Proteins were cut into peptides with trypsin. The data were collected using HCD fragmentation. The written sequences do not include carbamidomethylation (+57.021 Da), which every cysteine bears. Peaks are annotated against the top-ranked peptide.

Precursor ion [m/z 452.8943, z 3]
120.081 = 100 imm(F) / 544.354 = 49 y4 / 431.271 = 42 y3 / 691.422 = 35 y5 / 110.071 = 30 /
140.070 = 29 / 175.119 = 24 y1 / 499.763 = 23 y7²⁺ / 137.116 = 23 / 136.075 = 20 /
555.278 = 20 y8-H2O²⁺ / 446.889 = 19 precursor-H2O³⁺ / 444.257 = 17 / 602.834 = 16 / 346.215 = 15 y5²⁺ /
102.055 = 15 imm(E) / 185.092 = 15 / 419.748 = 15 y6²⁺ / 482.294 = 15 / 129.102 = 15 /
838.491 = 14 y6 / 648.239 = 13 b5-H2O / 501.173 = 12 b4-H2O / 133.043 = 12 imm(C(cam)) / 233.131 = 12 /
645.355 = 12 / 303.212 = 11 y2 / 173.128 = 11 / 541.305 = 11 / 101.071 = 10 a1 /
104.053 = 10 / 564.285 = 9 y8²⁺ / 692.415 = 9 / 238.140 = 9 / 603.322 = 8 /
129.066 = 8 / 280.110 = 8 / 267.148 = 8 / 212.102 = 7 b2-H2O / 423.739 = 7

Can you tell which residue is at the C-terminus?
Arginine, written R.

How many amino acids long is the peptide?
10 residues.

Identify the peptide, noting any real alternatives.
QTECFFLQKR
Reliability: very strong
Runners-up: none close